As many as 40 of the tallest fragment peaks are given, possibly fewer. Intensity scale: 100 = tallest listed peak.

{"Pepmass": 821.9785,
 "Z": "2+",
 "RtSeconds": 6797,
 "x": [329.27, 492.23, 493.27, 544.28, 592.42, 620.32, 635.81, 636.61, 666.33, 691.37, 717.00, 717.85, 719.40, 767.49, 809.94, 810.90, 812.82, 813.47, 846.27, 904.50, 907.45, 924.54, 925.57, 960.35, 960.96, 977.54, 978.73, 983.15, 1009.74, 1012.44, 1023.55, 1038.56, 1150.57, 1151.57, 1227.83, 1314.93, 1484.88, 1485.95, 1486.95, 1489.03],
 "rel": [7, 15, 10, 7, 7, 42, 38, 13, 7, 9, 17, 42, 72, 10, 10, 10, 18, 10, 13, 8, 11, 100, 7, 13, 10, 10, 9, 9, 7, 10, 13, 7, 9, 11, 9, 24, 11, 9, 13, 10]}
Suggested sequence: [TMT6plex]-VSGFVPPQGSLLGR
Conf.: 90%
Chemical formula: C72[13C]4H124N19[15N]O20
Theoretical neutral mass: 1641.9405 Da
Precursor error: +1.2 ppm
Intensity explained: 44%
Backbone bonds with an ion: 4 of 13
From protein: Membrane-associated apoptosis protein (PAPYR_1946, A0ABQ8UUG7)
Protein positions: 114-127
Organism: Paratrimastix pyriformis
Observed mass: 1641.942 Da
Peak annotations: 924.54 = y9; 719.40 = b5; 620.32 = b4; 812.82 = precursor-H2O^2+; 1023.55 = y10; 907.45 = y9-NH3; 1227.83 = y12; 691.37 = a5; 925.57 = y9 M+1; 592.42 = a4; 329.27 = b1

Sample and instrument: Source organism: Paratrimastix pyriformis. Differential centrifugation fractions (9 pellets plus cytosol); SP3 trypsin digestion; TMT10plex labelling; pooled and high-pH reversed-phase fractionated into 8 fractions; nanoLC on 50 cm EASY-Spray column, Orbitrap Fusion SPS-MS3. Sample conditions: material: cells; tmt channels: differential centrifugation subcellular fractions (LOPIT). Proteins were digested with trypsin. MS2 spectra: CID, acquired on Orbitrap Fusion. Fragments were measured at unit resolution, so match them within 0.5 m/z.